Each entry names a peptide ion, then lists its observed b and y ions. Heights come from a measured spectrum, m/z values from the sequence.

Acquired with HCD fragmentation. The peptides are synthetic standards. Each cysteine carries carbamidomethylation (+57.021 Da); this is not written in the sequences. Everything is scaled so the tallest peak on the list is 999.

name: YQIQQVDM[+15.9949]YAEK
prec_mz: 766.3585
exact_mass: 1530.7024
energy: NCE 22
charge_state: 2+
mz_array: [147.113,276.155,292.129,347.193,405.213,500.226,510.256,533.272,564.255,620.798,657.291,661.330,684.827,760.399,772.318,871.387,875.426,999.445,1022.461,1127.504,1185.525,1240.588,1256.562,1385.604]
intensity_array: [60,68,999,69,300,3,59,145,36,237,65,98,81,128,306,237,26,325,24,408,27,531,31,43]
ann: ["y(1)","y(2)","b(2)","y(3)","b(3)","y(8)^2","y(4)","b(4)","y(9)^2","y(10)^2","y(5)","b(5)","y(11)^2","b(6)","y(6)","y(7)","b(7)","y(8)","b(8)","y(9)","b(9)","y(10)","b(10)","b(11)"]

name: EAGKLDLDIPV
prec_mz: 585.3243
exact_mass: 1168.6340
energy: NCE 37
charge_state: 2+
mz_array: [118.086,215.139,499.287,614.314,727.398,842.425]
intensity_array: [43,999,40,48,27,64]
ann: ["y(1)","y(2)","b(5)","b(6)","b(7)","b(8)"]

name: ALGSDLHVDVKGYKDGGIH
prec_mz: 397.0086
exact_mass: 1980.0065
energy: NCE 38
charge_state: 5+
mz_array: [156.077,185.128,269.161,313.666,326.182,383.204,423.709,475.581,487.756,498.231,513.276,537.291,594.804,626.326,644.338,789.389,846.410,1188.601]
intensity_array: [999,48,59,18,35,186,18,19,35,148,8,10,9,39,13,10,34,6]
ann: ["y(1)","b(2)","y(2)","y(6)^2","y(3)","y(4)","y(8)^2","y(13)^3","y(9)^2","y(5)","y(14)^3","y(10)^2","y(11)^2","y(6)","y(12)^2","y(7)","y(8)","y(11)"]

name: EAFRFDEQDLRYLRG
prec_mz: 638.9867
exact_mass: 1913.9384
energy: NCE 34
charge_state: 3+
mz_array: [201.087,232.140,332.698,345.224,389.240,446.754,504.257,508.288,510.783,575.304,632.818,704.336,706.352,766.352,895.394,1023.453,1138.480]
intensity_array: [30,7,16,14,999,6,17,79,62,148,46,20,100,89,33,9,211]
ann: ["b(2)","y(2)","y(5)^2","y(3)","y(6)^2","y(7)^2","b(4)","y(4)","y(8)^2","y(9)^2","y(10)^2","b(11)^2","y(11)^2","b(6)","b(7)","b(8)","b(9)"]

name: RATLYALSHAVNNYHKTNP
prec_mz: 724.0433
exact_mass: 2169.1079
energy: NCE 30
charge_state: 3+
mz_array: [116.071,230.114,331.161,459.256,507.280,542.799,592.333,596.315,649.354,676.378,706.376,787.907,789.462,856.437,876.494,920.484,987.464,1086.533]
intensity_array: [338,721,115,200,573,999,374,156,280,386,146,298,187,375,514,326,144,178]
ann: ["y(1)","y(2)","y(3)","y(4)","b(9)^2","b(10)^2","b(11)^2","y(5)","b(12)^2","b(6)","b(13)^2","b(14)^2","b(7)","b(15)^2","b(8)","b(16)^2","y(8)","y(9)"]

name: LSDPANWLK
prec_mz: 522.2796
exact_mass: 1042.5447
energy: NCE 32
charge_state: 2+
mz_array: [147.113,201.123,260.197,316.150,364.708,413.203,422.222,446.276,484.240,560.319,598.283,631.356,728.409,784.362,843.436,897.446,930.468]
intensity_array: [63,218,38,70,301,4,50,88,3,102,8,127,999,31,313,2,331]
ann: ["y(1)","b(2)","y(2)","b(3)","y(6)^2","b(4)","y(7)^2","y(3)","b(5)","y(4)","b(6)","y(5)","y(6)","b(7)","y(7)","b(8)","y(8)"]

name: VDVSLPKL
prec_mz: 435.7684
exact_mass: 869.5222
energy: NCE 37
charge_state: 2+
mz_array: [132.102,215.103,260.197,314.171,357.250,401.203,470.334,557.366,656.434,771.461]
intensity_array: [18,372,273,13,999,6,65,92,48,63]
ann: ["y(1)","b(2)","y(2)","b(3)","y(3)","b(4)","y(4)","y(5)","y(6)","y(7)"]

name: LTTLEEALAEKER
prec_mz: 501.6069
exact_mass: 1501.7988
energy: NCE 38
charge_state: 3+
mz_array: [175.119,215.139,304.162,408.732,432.257,473.254,537.775,561.299,594.317,632.336,745.420,816.457,945.500,1074.543]
intensity_array: [569,999,139,133,371,223,151,400,188,877,483,489,614,486]
ann: ["y(1)","b(2)","y(2)","y(7)^2","y(3)","y(8)^2","y(9)^2","y(4)","y(10)^2","y(5)","y(6)","y(7)","y(8)","y(9)"]

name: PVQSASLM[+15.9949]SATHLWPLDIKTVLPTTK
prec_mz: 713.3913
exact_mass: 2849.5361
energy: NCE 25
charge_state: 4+
mz_array: [147.113,197.128,248.160,325.187,412.219,444.282,446.261,483.256,500.824,559.345,570.288,588.014,613.795,658.413,663.406,670.337,683.372,723.398,756.445,759.461,761.092,763.377,790.103,812.987,813.782,830.408,842.793,881.517,885.479,887.556,918.502,925.959,1325.804,1525.747]
intensity_array: [90,866,65,568,151,141,179,109,972,95,58,52,50,90,185,117,40,108,138,506,95,178,260,56,167,44,595,91,999,63,199,340,64,104]
ann: ["y(1)","b(2)","y(2)","b(3)","b(4)","y(8)^2","y(4)","b(5)","y(9)^2","y(5)","b(6)","y(15)^3","b(12)^2","y(6)","y(12)^2","b(13)^2","b(7)","y(19)^3","y(13)^2","y(7)","y(20)^3","b(14)^2","y(21)^3","y(14)^2","y(22)^3","b(8)","y(23)^3","y(15)^2","y(24)^3","y(8)","y(25)^3","b(17)^2","y(12)","b(14)"]

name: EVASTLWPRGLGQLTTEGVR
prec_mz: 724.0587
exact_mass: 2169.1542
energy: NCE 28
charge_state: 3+
mz_array: [175.119,229.118,300.155,331.209,331.677,387.187,388.219,460.251,480.759,488.235,537.301,561.299,601.319,643.862,662.347,692.389,775.431,785.428,787.398,841.970,892.494,903.489,936.010,960.511,971.529,1021.063,1130.616]
intensity_array: [21,266,75,53,11,29,8,27,6,17,13,83,30,32,161,999,77,977,15,519,408,24,488,48,903,13,11]
ann: ["y(1)","b(2)","b(3)","y(3)","y(6)^2","b(4)","y(7)^2","y(4)","y(9)^2","b(5)","y(10)^2","y(5)","b(6)","y(12)^2","y(6)","y(13)^2","y(7)","y(14)^2","b(7)","y(15)^2","y(16)^2","y(8)","y(17)^2","y(9)","y(18)^2","y(19)^2","y(11)"]

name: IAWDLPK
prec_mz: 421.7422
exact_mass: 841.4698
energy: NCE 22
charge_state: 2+
mz_array: [147.113,185.128,244.166,329.682,357.250,365.200,371.208,472.277,486.235,599.319,658.356,696.372,729.393]
intensity_array: [13,442,161,54,68,21,11,89,28,7,999,2,670]
ann: ["y(1)","b(2)","y(2)","y(5)^2","y(3)","y(6)^2","b(3)","y(4)","b(4)","b(5)","y(5)","b(6)","y(6)"]